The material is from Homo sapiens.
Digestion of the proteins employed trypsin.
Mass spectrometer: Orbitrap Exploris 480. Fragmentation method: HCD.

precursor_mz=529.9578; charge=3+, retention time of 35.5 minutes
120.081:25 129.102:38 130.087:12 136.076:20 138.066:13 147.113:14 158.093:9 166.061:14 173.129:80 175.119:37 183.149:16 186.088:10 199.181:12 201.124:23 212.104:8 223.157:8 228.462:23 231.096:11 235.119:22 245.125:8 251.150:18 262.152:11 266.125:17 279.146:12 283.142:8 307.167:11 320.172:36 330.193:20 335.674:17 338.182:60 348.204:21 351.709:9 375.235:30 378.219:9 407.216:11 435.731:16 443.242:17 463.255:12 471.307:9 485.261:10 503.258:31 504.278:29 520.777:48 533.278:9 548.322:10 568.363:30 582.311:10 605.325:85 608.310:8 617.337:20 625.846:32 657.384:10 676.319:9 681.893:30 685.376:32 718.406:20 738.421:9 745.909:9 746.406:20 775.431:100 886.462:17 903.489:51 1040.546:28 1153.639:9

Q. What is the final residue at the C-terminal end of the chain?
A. Arginine, symbol R.

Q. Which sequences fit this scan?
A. SLHPIHQGITELSR
Est. probability: 99%

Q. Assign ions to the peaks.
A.
- y1-NH3, 158.093
- a2, 173.129
- y1, 175.119
- internal QG, 186.088
- b2, 201.124
- internal LH-CO, 223.157
- internal TE, 231.096
- internal HP, 235.119
- y2-NH3, 245.125
- internal LH, 251.150
- y2, 262.152
- internal HQ, 266.125
- b3-H2O, 320.172
- b3, 338.182
- internal LHP, 348.204
- y3, 375.235
- b8++, 435.731
- y8-H2O++, 443.242
- y12+++, 463.255
- internal HPIH, 485.261
- y4, 504.278
- y9++, 520.777
- b5, 548.322
- y5, 605.325
- y11-NH3++, 617.337
- y11++, 625.846
- a6, 657.384
- b6, 685.376
- y6, 718.406
- y7, 775.431
- y8-NH3, 886.462
- y8, 903.489
- y9, 1040.546
- y10, 1153.639